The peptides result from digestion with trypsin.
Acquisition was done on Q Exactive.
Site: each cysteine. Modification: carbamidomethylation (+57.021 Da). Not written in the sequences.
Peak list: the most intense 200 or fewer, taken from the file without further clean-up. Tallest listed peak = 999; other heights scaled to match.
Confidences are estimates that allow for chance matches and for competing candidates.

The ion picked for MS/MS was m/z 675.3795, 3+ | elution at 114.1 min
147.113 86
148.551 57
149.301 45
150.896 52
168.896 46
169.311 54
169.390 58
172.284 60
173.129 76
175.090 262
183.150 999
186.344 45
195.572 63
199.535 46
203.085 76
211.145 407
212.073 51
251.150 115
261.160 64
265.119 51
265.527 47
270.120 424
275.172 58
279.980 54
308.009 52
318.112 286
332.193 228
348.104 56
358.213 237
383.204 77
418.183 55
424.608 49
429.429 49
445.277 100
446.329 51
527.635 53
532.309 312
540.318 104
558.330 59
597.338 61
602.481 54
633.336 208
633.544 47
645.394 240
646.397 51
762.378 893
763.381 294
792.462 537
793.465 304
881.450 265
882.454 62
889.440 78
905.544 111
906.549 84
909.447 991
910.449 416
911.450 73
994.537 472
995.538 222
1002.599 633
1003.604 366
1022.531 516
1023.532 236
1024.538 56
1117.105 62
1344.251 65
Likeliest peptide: RISFEEFLPIFLSIGQK (secure)
Modifications: none; Error: +1.2 ppm; Bonds covered: 12 of 16; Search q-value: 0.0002; Precursor neutral mass: 2023.117 Da
Peak labels:
147.113 → y1
183.150 → int. LP-CO
211.145 → int. LP
261.160 → int. FL
275.172 → y2
332.193 → y3
358.213 → int. FLP
445.277 → y4
532.309 → y5
558.330 → int. PIFLS
633.336 → b5
645.394 → y6
646.397 → y6 isotope
762.378 → b6
763.381 → b6 isotope
792.462 → y7
793.465 → y7 isotope
881.450 → a7
882.454 → a7 isotope
905.544 → y8
906.549 → y8 isotope
909.447 → b7
910.449 → b7 isotope
911.450 → b7 2nd isotope
994.537 → a8
995.538 → a8 isotope
1002.599 → y9
1003.604 → y9 isotope
1022.531 → b8
1023.532 → b8 isotope
1024.538 → b8 2nd isotope